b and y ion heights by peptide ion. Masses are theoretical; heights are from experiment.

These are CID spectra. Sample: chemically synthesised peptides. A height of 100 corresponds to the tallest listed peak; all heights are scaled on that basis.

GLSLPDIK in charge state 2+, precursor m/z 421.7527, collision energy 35
147.113,16 <y1>
171.113,19 <b2>
236.642,2 <y4++>
258.145,29 <b3>
260.197,28 <y2>
293.184,1 <y5++>
336.700,15 <y6++>
371.229,44 <b4>
375.224,8 <y3>
393.242,100 <y7++>
468.282,2 <b5>
472.277,49 <y4>
583.309,25 <b6>
585.361,45 <y5>
672.393,59 <y6>
696.393,17 <b7>
785.477,2 <y7>

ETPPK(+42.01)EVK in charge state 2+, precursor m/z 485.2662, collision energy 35
147.113,2 <y1>
231.098,4 <b2>
246.181,4 <y2>
370.221,100 <y6++>
375.224,7 <y3>
412.213,1 <b7++>
420.745,2 <y7++>
545.329,2 <y4>
642.382,7 <y5>
739.435,15 <y6>
823.420,3 <b7>
840.483,1 <y7>

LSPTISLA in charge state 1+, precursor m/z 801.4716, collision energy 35
399.224,7 <b4>
403.255,2 <y4>
512.308,38 <b5>
599.340,24 <b6>
601.356,95 <y6>
688.388,2 <y7>
712.424,100 <b7>

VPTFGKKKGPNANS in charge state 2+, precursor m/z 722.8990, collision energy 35
298.176,3 <b3>
344.175,3 <y7++>
445.245,3 <b4>
472.290,2 <b9++>
500.780,2 <y10++>
502.226,8 <y5>
520.816,5 <b10++>
559.247,10 <y6>
574.315,24 <y11++>
577.838,10 <b11++>
613.356,22 <b12++>
624.838,38 <y12++>
630.361,22 <b6>
670.378,54 <b13++>
673.365,100 <y13++>
687.342,21 <y7>
758.456,11 <b7>
815.437,27 <y8>
886.551,18 <b8>
943.532,13 <y9>
1000.553,21 <y10>
1147.622,10 <y11>
1225.705,1 <b12>
1248.670,13 <y12>

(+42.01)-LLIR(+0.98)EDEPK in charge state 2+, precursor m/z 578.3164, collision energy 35
244.166,66 <y2>
244.621,2 <y4++>
269.186,47 <b2>
270.181,4 <b4++>
334.703,1 <b5++>
373.208,34 <y3>
382.270,99 <b3>
392.216,4 <b6++>
444.227,63 <y7++>
456.737,7 <b7++>
488.235,26 <y4>
500.769,86 <y8++>
505.264,5 <b8++>
539.355,29 <b4>
617.278,56 <y5>
668.398,16 <b5>
774.363,89 <y6>
783.425,24 <b6>
887.447,36 <y7>
912.467,100 <b7>
1000.531,7 <y8>
1009.520,2 <b8>

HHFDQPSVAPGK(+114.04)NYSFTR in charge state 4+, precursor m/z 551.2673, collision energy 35
255.637,1 <y4++>
269.114,6 <b4++>
275.125,5 <b2>
276.167,3 <y2>
333.143,29 <b5++>
337.169,2 <y5++>
372.846,3 <b10+++>
381.670,6 <b6++>
394.190,2 <y6++>
395.200,5 <y9+++>
418.879,5 <y10+++>
422.194,1 <b3>
423.235,9 <y3>
425.186,22 <b7++>
451.902,7 <y11+++>
472.565,1 <b12+++>
474.720,9 <b8++>
510.267,73 <y4>
513.263,100 <y13+++>
515.259,4 <y7++>
537.220,9 <b4>
543.770,1 <y8++>
558.765,6 <b10++>
564.934,3 <b14+++>
587.275,2 <b11++>
592.296,61 <y9++>
594.292,4 <y15+++>
627.815,56 <y10++>
643.315,1 <y16+++>
665.279,30 <b5>
673.330,9 <y5>
677.349,37 <y11++>
689.001,3 <y17+++>
708.344,2 <b12++>
720.865,9 <y12++>
762.332,1 <b6>
765.366,1 <b13++>
769.392,24 <y13++>
787.373,5 <y6>
849.364,1 <b7>
948.432,2 <b8>
1019.469,1 <b9>

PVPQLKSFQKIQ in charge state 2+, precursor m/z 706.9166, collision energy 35
260.160,1 <y2>
388.255,1 <y3>
535.324,1 <b5>
577.340,1 <b10++>
608.856,100 <y10++>
633.882,14 <b11++>
658.390,1 <y11++>
663.419,3 <b6>
750.414,5 <y6>
878.509,3 <y7>
991.594,2 <y8>
1025.578,1 <b9>
1153.673,2 <b10>
1216.705,5 <y10>

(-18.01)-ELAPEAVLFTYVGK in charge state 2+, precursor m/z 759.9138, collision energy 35
303.203,4 <y3>
466.266,18 <y4>
522.256,7 <b5>
567.314,20 <y5>
593.293,36 <b6>
612.337,100 <y11++>
647.856,17 <y12++>
692.361,73 <b7>
704.398,1 <y13++>
714.382,45 <y6>
805.445,25 <b8>
827.466,99 <y7>
926.535,23 <y8>
952.514,15 <b9>
997.572,11 <y9>
1053.562,16 <b10>
1126.614,1 <y10>
1216.625,2 <b11>
1223.667,5 <y11>
1315.693,17 <b12>
1372.715,1 <b13>